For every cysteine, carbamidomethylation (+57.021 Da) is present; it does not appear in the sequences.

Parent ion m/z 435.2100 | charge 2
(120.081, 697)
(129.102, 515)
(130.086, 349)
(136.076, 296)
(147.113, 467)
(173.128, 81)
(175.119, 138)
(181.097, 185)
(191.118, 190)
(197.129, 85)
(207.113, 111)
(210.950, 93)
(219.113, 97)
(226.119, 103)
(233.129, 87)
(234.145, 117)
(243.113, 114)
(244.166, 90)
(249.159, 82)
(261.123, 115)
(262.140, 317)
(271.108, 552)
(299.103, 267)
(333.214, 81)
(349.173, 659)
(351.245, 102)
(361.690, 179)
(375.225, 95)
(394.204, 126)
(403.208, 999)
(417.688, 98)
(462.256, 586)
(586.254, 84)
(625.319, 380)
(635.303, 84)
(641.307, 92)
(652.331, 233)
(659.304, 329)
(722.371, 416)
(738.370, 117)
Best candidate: M(ox)PYISDK - 99%
Chemical formula: C38H60N8O13S
Precursor error: +6.2 ppm
Intensity explained: 58%
Neutral mass: 868.405 Da
Residues whose order the peaks leave open: none
Ion assignments: y1-H2O = 129.102, y1-NH3 = 130.086, immonium Y = 136.076, y1 = 147.113, b2-CH4SO = 181.097, y2 = 262.140, y3 = 349.173, y6^2 = 361.690, p-CH4SO^2 = 403.208, y4 = 462.256, y5 = 625.319, b6-CH4SO = 659.304, y6 = 722.371

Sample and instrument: The sample comes from Homo sapiens. Enzymatic digestion was performed using trypsin. Fragmentation was done with HCD.